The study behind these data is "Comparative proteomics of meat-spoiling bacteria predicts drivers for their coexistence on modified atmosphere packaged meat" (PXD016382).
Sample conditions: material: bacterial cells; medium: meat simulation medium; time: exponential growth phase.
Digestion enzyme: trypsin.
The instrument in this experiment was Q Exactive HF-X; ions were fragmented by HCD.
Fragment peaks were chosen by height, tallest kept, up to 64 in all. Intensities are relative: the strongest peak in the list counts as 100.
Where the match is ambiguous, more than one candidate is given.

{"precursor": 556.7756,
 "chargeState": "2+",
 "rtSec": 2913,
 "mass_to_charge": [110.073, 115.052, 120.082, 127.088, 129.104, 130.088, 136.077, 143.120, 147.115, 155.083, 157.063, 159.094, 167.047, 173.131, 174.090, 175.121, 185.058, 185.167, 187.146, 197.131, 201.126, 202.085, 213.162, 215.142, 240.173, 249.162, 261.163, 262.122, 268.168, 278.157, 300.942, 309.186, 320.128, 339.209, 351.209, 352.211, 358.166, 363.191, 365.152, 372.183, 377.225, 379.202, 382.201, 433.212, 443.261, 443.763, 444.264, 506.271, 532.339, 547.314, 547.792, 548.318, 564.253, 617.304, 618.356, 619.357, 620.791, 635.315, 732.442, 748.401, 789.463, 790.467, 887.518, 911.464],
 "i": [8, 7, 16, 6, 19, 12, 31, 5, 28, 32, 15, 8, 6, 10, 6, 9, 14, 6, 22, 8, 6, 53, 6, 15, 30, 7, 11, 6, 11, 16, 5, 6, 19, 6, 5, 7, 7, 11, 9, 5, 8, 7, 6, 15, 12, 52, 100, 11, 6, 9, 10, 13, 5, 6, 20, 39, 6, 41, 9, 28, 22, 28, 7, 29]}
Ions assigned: 147.115 -> y1 +K, 278.157 -> y2 +M, 377.225 -> y3 +V, 506.271 -> y4 +E, 635.315 -> y5 +E, 748.401 -> y6 +L, 911.464 -> y7 +Y, 202.085 -> b2 +SN, 365.152 -> b3 +Y, 129.104 -> y1-H2O, 130.088 -> y1-NH3, 617.304 -> y5-H2O, 185.058 -> b2-NH3, 174.090 -> a2, 358.166 -> int. EEV, 372.183 -> int. LEE, 136.077 -> imm(Y)
Peptide: SNYLEEVMK
Confidence in the match: high
Also possible: none found
Mods: none
Molecular formula: C48H77N11O17S
Precursor mass error: +13.2 ppm
Share of listed intensity explained: 32%
Bonds covered: 7 of 8
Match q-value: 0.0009
Observed mass: 1111.537 Da
Cleavage: one end was not made by the enzyme